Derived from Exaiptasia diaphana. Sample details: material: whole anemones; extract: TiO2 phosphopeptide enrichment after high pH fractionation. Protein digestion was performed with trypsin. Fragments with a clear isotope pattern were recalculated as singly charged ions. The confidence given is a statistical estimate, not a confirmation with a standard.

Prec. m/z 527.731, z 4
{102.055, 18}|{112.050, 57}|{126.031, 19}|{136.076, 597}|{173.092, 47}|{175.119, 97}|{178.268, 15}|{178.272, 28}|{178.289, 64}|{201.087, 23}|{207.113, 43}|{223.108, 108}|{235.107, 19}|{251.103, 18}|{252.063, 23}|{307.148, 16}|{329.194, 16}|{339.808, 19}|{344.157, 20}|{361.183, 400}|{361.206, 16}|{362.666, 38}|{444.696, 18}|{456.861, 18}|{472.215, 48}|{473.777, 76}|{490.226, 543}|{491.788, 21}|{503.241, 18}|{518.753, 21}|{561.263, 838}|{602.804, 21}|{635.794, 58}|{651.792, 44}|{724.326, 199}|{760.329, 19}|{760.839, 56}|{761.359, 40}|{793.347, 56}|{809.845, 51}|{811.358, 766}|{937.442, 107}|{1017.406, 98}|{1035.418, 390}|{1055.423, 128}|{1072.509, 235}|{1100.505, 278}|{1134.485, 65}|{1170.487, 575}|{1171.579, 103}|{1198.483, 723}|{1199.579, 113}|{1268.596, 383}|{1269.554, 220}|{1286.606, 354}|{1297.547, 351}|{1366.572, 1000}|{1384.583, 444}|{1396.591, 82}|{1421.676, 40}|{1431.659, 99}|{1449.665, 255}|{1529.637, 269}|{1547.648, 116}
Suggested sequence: RS[Phospho]SRPHSM[Oxidation]YVSYAEGER
Certainty: toss-up, 40%
Lower-ranked matches: RSS[Phospho]RPHSM[Oxidation]YVSYAEGER [long shot, 35%]; RSSRPHS[Phospho]M[Oxidation]YVSYAEGER [long shot, 25%]
Localization is not certain.
Protein match: Uncharacterized protein (A0A913XQA7); Location: 2652-2668; Taxon: Exaiptasia diaphana; Measured neutral mass: 2106.895 Da
Annotation for the leading candidate:
{102.055, 18} imm E|{112.050, 57} unassigned|{126.031, 19} unassigned|{136.076, 597} imm Y|{173.092, 47} int. AE-CO|{175.119, 97} y1|{178.268, 15} unassigned|{178.272, 28} unassigned|{178.289, 64} unassigned|{201.087, 23} int. AE|{207.113, 43} int. YA-CO|{223.108, 108} int. SY-CO|{235.107, 19} int. YA|{251.103, 18} int. SY|{252.063, 23} unassigned|{307.148, 16} unassigned|{329.194, 16} unassigned|{339.808, 19} unassigned|{344.157, 20} y3-NH3|{361.183, 400} y3|{361.206, 16} unassigned|{362.666, 38} y6^2|{444.696, 18} b7^2|{456.861, 18} unassigned|{472.215, 48} y4-H2O|{473.777, 76} unassigned|{490.226, 543} y4|{491.788, 21} unassigned|{503.241, 18} precursor-H3PO4^4|{518.753, 21} unassigned|{561.263, 838} y5|{602.804, 21} unassigned|{635.794, 58} unassigned|{651.792, 44} unassigned|{724.326, 199} y6|{760.329, 19} unassigned|{760.839, 56} unassigned|{761.359, 40} unassigned|{793.347, 56} y7-H2O|{809.845, 51} b13^2|{811.358, 766} y7|{937.442, 107} b8-H3PO4|{1017.406, 98} b8-H2O|{1035.418, 390} b8|{1055.423, 128} unassigned|{1072.509, 235} unassigned|{1100.505, 278} b9-H3PO4|{1134.485, 65} b9-CH4SO|{1170.487, 575} a9|{1171.579, 103} unassigned|{1198.483, 723} b9|{1199.579, 113} b10-H3PO4|{1268.596, 383} unassigned|{1269.554, 220} a10|{1286.606, 354} b11-H3PO4|{1297.547, 351} b10|{1366.572, 1000} b11-H2O|{1384.583, 444} b11|{1396.591, 82} unassigned|{1421.676, 40} unassigned|{1431.659, 99} unassigned|{1449.665, 255} b12-H3PO4|{1529.637, 269} b12-H2O|{1547.648, 116} b12